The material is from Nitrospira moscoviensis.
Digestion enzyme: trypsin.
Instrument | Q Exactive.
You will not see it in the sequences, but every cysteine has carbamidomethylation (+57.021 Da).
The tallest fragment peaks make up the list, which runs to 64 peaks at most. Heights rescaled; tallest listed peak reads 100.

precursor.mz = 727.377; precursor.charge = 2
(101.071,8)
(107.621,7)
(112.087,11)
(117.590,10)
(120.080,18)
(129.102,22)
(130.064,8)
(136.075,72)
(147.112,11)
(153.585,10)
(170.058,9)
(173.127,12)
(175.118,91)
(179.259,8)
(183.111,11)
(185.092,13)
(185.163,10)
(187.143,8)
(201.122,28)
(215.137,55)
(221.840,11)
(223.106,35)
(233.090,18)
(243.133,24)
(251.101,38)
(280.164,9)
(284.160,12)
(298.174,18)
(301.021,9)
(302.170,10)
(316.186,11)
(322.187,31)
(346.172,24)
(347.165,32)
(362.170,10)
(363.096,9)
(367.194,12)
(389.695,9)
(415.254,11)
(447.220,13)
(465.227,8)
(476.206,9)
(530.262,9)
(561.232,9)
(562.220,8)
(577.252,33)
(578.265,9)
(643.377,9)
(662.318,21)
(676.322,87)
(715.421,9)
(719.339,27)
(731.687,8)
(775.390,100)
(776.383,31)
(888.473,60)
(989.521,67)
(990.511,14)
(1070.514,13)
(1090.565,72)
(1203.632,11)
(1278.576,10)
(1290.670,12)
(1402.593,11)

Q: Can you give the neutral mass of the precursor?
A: In daltons, 1452.739, from (m/z − 1.00728) × 2.

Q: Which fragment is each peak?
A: 175.118: y1, 347.165: y3, 476.206: y4, 577.252: y5, 676.322: y6, 775.390: y7, 888.473: y8, 989.521: y9, 1090.565: y10, 1290.670: y12, 251.101: b2, 465.227: b4, 233.090: b2-H2O, 346.172: b3-H2O, 447.220: b4-H2O, 223.106: a2, 173.127: int. SI-CO, 183.111: int. SI-H2O, 187.143: int. IT-CO, 201.122: int. SI, 215.137: int. IT, 284.160: int. SIT-H2O, 298.174: int. ITT-H2O, 302.170: int. SIT, 316.186: int. ITT, 415.254: int. TTLV, 112.087: imm. R-NH3, 136.075: imm. Y

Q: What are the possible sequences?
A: YSITTLVVTEGDR
Chance of being right: 0.99
Other contenders: -

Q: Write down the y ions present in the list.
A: y1, y3, y4, y5, y6, y7, y8, y9, y10 and y12.